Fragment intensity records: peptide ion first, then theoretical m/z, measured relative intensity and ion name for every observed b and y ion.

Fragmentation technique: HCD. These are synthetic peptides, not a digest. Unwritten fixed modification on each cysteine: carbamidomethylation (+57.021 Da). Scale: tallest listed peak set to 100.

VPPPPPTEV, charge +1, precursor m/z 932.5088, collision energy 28
[197.1284,5.17] b2;
[294.1812,3.89] b3;
[542.2820,19.93] y5;
[639.3348,30.74] y6;
[736.3876,100.00] y7;
[833.4404,34.03] y8

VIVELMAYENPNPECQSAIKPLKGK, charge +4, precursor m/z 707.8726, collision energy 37
[147.1128,12.43] y1;
[204.1343,29.88] y2;
[213.1598,78.22] b2;
[271.6867,2.28] y5^2+;
[312.2282,15.60] b3;
[332.2292,24.76] y3;
[441.2708,27.78] b4;
[445.3133,4.24] y4;
[471.3108,2.22] y9^2+;
[485.9378,5.49] y13^3+;
[535.3400,3.17] y10^2+;
[542.3661,85.16] y5;
[554.3548,11.63] b5;
[556.3030,3.32] y15^3+;
[615.3553,17.66] y11^2+;
[670.4610,30.08] y6;
[679.8766,8.97] y12^2+;
[685.3953,11.15] b6;
[728.4030,100.00] y13^2+;
[756.4324,10.17] b7;
[783.5451,9.72] y7;
[785.4245,10.58] y14^2+;
[833.9509,26.66] y15^2+;
[854.5822,10.28] y8;
[941.6143,16.39] y9;
[1069.6729,6.74] y10;
[1229.7035,11.08] y11;
[1358.7461,3.88] y12;
[1455.7988,16.82] y13

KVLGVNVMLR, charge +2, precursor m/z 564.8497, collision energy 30
[175.1190,22.13] y1;
[228.1707,12.38] b2;
[288.2030,10.59] y2;
[341.2547,11.25] b3;
[419.2435,4.76] y3;
[451.2680,2.59] y8^2+;
[497.3446,2.17] b5;
[518.3119,2.10] y4;
[632.3549,15.35] y5;
[731.4233,8.19] y6;
[788.4447,45.66] y7;
[901.5288,100.00] y8;
[1000.5972,40.37] y9

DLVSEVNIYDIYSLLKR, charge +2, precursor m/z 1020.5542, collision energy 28
[175.1190,14.36] y1;
[229.1183,53.52] b2;
[303.2139,10.22] y2;
[328.1867,36.79] b3;
[415.2187,17.60] b4;
[416.2980,11.41] y3;
[529.3820,5.66] y4;
[544.2613,30.64] b5;
[585.8295,0.87] y9^2+;
[616.4141,18.09] y5;
[643.3297,27.15] b6;
[699.3930,9.45] y11^2+;
[748.9272,19.85] y12^2+;
[757.3727,17.93] b7;
[779.4774,30.32] y6;
[813.4485,10.76] y13^2+;
[856.9645,55.13] y14^2+;
[870.4567,38.72] b8;
[892.5615,33.23] y7;
[906.4987,32.52] y15^2+;
[963.0408,11.69] y16^2+;
[1007.5884,35.79] y8;
[1033.5200,5.06] b9;
[1148.5470,4.90] b10;
[1170.6517,100.00] y9;
[1261.6311,4.50] b11;
[1283.7358,25.07] y10;
[1397.7787,67.72] y11;
[1424.6943,1.07] b12;
[1496.8472,25.78] y12;
[1625.8898,6.51] y13;
[1712.9218,11.68] y14

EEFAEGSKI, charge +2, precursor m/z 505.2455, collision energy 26
[132.1019,14.84] y1;
[259.0925,39.58] b2;
[260.1969,16.19] y2;
[267.1501,0.43] y5^2+;
[302.6687,3.70] y6^2+;
[347.2289,8.15] y3;
[376.2029,35.21] y7^2+;
[404.2504,100.00] y4;
[406.1609,6.67] b3;
[439.6982,0.54] b8^2+;
[440.7242,0.44] y8^2+;
[477.1980,2.80] b4;
[533.2930,83.35] y5;
[604.3301,86.28] y6;
[606.2406,1.95] b5;
[663.2620,0.52] b6;
[750.2941,1.62] b7;
[751.3985,80.66] y7;
[878.3890,2.10] b8;
[880.4411,4.18] y8

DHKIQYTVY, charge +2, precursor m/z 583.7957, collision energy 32
[182.0812,100.00] y1;
[253.0931,81.30] b2;
[281.1496,61.87] y2;
[311.6690,2.85] b5^2+;
[381.1881,28.42] b3;
[382.1973,7.04] y3;
[393.2007,6.38] b6^2+;
[443.7245,38.62] b7^2+;
[457.7527,2.59] y7^2+;
[493.2587,23.58] b8^2+;
[494.2722,40.43] b4;
[622.3307,39.92] b5;
[785.3940,24.85] b6;
[786.4033,9.81] y6;
[886.4418,41.26] b7;
[914.4982,11.63] y7;
[985.5101,9.99] b8

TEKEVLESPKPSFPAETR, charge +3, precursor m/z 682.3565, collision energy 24
[175.1190,4.94] y1;
[231.0975,32.65] b2;
[276.1666,47.06] y2;
[287.1532,6.81] y5^2+;
[359.1925,9.74] b3;
[452.7298,33.43] y8^2+;
[476.2463,2.10] y4;
[488.2351,26.56] b4;
[516.7773,6.77] y9^2+;
[565.3036,20.90] y10^2+;
[571.3086,10.97] b10^2+;
[573.2991,27.98] y5;
[587.3035,23.66] b5;
[608.8196,56.87] y11^2+;
[619.8350,2.87] b11^2+;
[663.3510,3.12] b12^2+;
[673.3409,45.13] y12^2+;
[700.3876,14.32] b6;
[720.3675,6.53] y6;
[729.8830,60.27] y13^2+;
[736.8852,6.85] b13^2+;
[779.4172,57.13] y14^2+;
[807.3995,8.55] y7;
[829.4302,27.65] b7;
[843.9385,100.00] y15^2+;
[885.4514,20.65] b16^2+;
[904.4523,95.99] y8;
[907.9860,81.48] y16^2+;
[916.4622,24.16] b8;
[972.5073,3.73] y17^2+;
[1013.5150,2.57] b9;
[1032.5472,3.36] y9;
[1129.6000,2.42] y10;
[1141.6100,8.64] b10

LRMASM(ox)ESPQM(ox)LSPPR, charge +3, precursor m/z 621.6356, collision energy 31
[175.1190,17.47] y1;
[185.1159,3.62] y3^2+;
[201.1201,2.49] b3^2+;
[270.1924,3.74] b2;
[272.1717,12.71] y2;
[358.6916,3.01] y6^2+;
[369.2245,94.14] y3;
[418.1937,5.11] b7^2+;
[422.7209,2.79] y7^2+;
[456.2565,100.00] y4;
[461.7097,14.34] b8^2+;
[471.2473,94.29] y8^2+;
[472.2701,11.02] b4;
[510.2361,3.99] b9^2+;
[514.7633,7.81] y9^2+;
[559.3021,4.47] b5;
[569.3406,80.32] y5;
[574.2654,15.16] b10^2+;
[647.7831,19.62] b11^2+;
[706.3375,23.82] b6;
[716.3760,47.29] y6;
[835.3801,36.08] b7;
[844.4346,15.53] y7;
[922.4121,92.48] b8;
[941.4873,37.43] y8;
[1147.5234,9.10] b10;
[1294.5588,4.12] b11

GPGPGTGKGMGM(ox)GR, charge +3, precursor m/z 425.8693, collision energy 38
[155.0815,100.00] b2;
[175.1190,10.61] y1;
[212.1030,28.34] b3;
[232.1404,12.47] y2;
[284.1225,1.12] y5^2+;
[309.1557,2.86] b4;
[366.1772,1.95] b5;
[376.6807,6.92] y7^2+;
[379.1758,1.78] y3;
[405.1915,10.54] y8^2+;
[436.1973,17.75] y4;
[449.2160,5.10] b11^2+;
[455.7153,8.59] y9^2+;
[467.2249,1.05] b6;
[484.2260,15.77] y10^2+;
[524.2463,1.83] b7;
[532.7524,8.93] y11^2+;
[561.2631,43.53] y12^2+;
[567.2378,9.30] y5;
[624.2592,47.75] y6;
[752.3542,5.84] y7;
[809.3757,12.15] y8;
[910.4233,2.89] y9;
[967.4448,7.59] y10

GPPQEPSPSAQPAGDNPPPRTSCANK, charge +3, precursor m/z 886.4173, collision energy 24
[147.1128,2.04] y1;
[155.0815,20.28] b2;
[252.1343,4.35] b3;
[261.1557,0.95] y2;
[380.1928,12.10] b4;
[509.2354,63.87] b5;
[564.2849,8.91] y10^2+;
[606.2882,2.38] b6;
[621.3064,10.01] y11^2+;
[678.8199,0.89] y12^2+;
[693.3203,5.12] b7;
[707.3306,1.51] y13^2+;
[791.3755,9.75] y15^2+;
[855.4048,1.82] y16^2+;
[877.4050,0.90] b9;
[890.9234,1.11] y17^2+;
[934.4394,1.51] y18^2+;
[948.4421,1.55] b10;
[982.9658,14.17] y19^2+;
[1026.4818,3.81] y20^2+;
[1030.5099,2.96] y9;
[1075.0082,100.00] y21^2+;
[1076.5007,22.90] b11;
[1127.5626,3.68] y10;
[1139.5295,9.66] y22^2+;
[1199.0481,1.05] b24^2+;
[1241.6056,3.22] y11;
[1252.0852,33.91] y24^2+;
[1256.0695,1.30] b25^2+;
[1416.6390,2.03] b15;
[1530.6819,1.99] b16;
[1581.7438,2.16] y15

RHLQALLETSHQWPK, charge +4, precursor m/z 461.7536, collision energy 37
[147.1128,32.98] y1;
[147.5873,17.10] b2^2+;
[204.1293,5.10] b3^2+;
[244.1656,74.41] y2;
[268.1586,87.65] b4^2+;
[294.1673,100.00] b2;
[303.6772,56.84] b5^2+;
[348.1848,11.77] y5^2+;
[360.2192,13.50] b6^2+;
[391.7008,3.83] y6^2+;
[407.2514,70.80] b3;
[416.7612,3.12] b7^2+;
[430.2449,25.07] y3;
[442.2247,13.42] y7^2+;
[506.7460,4.59] y8^2+;
[535.3099,28.25] b4;
[558.3035,16.32] y4;
[563.2880,5.03] y9^2+;
[606.3470,63.09] b5;
[695.3624,14.42] y5;
[719.4311,42.60] b6;
[782.3944,16.87] y6;
[832.5152,4.52] b7;
[883.4421,31.69] y7;
[961.5578,3.77] b8;
[1012.4847,19.86] y8;
[1125.5687,3.81] y9

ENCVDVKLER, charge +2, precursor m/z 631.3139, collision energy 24
[175.1190,25.71] y1;
[244.0928,16.20] b2;
[304.1616,17.87] y2;
[404.1234,35.25] b3;
[417.2456,37.06] y3;
[503.1919,10.43] b4;
[509.7711,62.06] y8^2+;
[545.3406,44.02] y4;
[566.7926,69.78] y9^2+;
[618.2188,24.49] b5;
[644.4090,66.06] y5;
[717.2872,9.56] b6;
[759.4359,100.00] y6;
[845.3822,2.35] b7;
[858.5043,54.15] y7;
[958.4662,6.96] b8;
[1018.5350,38.38] y8;
[1087.5088,14.27] b9

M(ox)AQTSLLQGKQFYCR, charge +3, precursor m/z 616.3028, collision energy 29
[175.1190,83.35] y1;
[219.0798,34.99] b2;
[347.1384,34.81] b3;
[387.1736,11.51] y5^2+;
[479.7318,9.01] y7^2+;
[498.2129,32.62] y3;
[543.7611,10.15] y8^2+;
[600.3032,44.80] y9^2+;
[656.8452,30.05] y10^2+;
[700.3612,70.41] y11^2+;
[750.8850,100.00] y12^2+;
[814.9143,62.94] y13^2+;
[850.4329,38.57] y14^2+;
[958.4564,57.47] y7;
[1086.5149,36.35] y8

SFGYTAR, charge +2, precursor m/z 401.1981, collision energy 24
[175.1190,4.74] y1;
[235.1077,12.31] b2;
[292.1292,4.65] b3;
[347.2037,8.07] y3;
[357.6821,5.44] y6^2+;
[510.2671,8.92] y4;
[567.2885,100.00] y5;
[714.3569,2.00] y6